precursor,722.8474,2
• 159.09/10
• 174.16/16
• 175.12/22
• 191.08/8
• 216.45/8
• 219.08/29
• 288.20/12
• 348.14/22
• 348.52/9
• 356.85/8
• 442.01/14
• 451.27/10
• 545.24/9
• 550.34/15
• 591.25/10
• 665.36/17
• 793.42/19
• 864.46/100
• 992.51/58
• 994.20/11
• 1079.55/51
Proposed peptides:
* MSFSQAQDVYLR - 99%
PTMs: none | Molecular formula: C63H97N17O20S | Mass error: -1.0 ppm | Matched intensity: 79% | Bonds covered: 10 of 11 | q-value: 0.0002 | From protein: rRNA-processing protein FYV7 (CELE_F10E9.11, Q95QL6) | Position in protein: 29-40 | Observed mass: 1443.680 Da
Peak assignments: 175.12 = y1 +R | 288.20 = y2 +L | 451.27 = y3 +Y | 550.34 = y4 +V | 665.36 = y5 +D | 793.42 = y6 +Q | 864.46 = y7 +A | 992.51 = y8 +Q | 1079.55 = y9 +S | 219.08 = b2 +MS | 348.14 = b3-H2O | 191.08 = a2

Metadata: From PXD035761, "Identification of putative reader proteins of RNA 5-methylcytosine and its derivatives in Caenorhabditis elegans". organism=Caenorhabditis elegans. The sample: material: whole worm lysate, RNA bait pulldown; time: gravid adult; medium: NGM plates with E. coli HB101. Peptides were generated by digestion with trypsin. What were the spectra measured on? Q Exactive. Fragment peaks have been charge-reduced to 1+ wherever their charge could be determined.